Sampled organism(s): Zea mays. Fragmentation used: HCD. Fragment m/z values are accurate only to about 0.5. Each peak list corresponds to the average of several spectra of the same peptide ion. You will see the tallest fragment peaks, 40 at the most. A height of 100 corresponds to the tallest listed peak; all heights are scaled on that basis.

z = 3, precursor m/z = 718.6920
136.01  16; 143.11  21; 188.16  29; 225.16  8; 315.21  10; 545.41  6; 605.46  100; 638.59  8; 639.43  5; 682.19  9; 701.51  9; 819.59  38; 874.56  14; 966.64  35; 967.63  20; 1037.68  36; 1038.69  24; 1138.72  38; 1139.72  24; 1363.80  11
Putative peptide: NTVGQYESHTAFTLPGLYR 0.90
Mods: none; Formula: C97H144N26O30; Calculated mass: 2153.0542 Da; Cleavages seen: 8 of 18
Peak labels: {"136.01": "imm. Y", "188.16": "a2", "315.21": "b3", "605.46": "y5", "638.59": "y11 2+", "682.19": "y12 2+", "701.51": "y6-NH3", "819.59": "y7", "966.64": "y8", "967.63": "y8 isotope", "1037.68": "y9", "1038.69": "y9 isotope", "1138.72": "y10", "1139.72": "y10 isotope"}